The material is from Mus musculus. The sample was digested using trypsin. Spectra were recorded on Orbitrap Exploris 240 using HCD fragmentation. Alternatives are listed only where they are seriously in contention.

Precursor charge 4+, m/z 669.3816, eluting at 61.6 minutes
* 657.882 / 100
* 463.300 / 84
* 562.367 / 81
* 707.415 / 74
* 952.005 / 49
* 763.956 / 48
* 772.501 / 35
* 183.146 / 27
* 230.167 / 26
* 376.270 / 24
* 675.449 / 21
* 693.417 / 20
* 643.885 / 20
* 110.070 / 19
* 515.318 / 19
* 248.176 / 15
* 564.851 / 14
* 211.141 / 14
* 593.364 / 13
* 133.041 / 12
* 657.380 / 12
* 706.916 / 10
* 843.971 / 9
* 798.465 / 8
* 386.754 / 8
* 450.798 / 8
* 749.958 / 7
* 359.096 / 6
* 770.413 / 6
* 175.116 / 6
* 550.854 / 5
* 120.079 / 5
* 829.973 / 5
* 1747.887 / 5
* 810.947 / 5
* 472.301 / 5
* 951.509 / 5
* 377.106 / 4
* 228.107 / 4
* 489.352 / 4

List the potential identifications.
1) NK(+229.16)AK(+229.16)EVGEVLC(+57.02)TDPLVSK(+229.16), secure, 99%

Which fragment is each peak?
133.041 -> imm C(cam), 183.146 -> int(PL-CO), 211.141 -> int(PL), 230.167 -> intact tag, 359.096 -> int(C(+57.02)TD-H2O), 376.270 -> y1, 377.106 -> int(C(+57.02)TD), 386.754 -> y5²⁺, 450.798 -> b4²⁺, 463.300 -> y2, 472.301 -> b2, 515.318 -> b5²⁺, 562.367 -> y3, 564.851 -> b6²⁺, 593.364 -> b7²⁺, 657.882 -> b8²⁺, 675.449 -> y4, 707.415 -> b9²⁺, 763.956 -> b10²⁺, 772.501 -> y5, 843.971 -> b11²⁺, 952.005 -> b13²⁺

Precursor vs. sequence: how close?
Compared with the calculated m/z (669.3909), the error amounts to -13.8 ppm.

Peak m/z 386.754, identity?
The peak at m/z 386.754 belongs to y5²⁺, i.e. the last 5 residues (PLVSK), charge 2+.

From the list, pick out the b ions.
b2, b4, b5, b6, b7, b8, b9, b10, b11 and b13.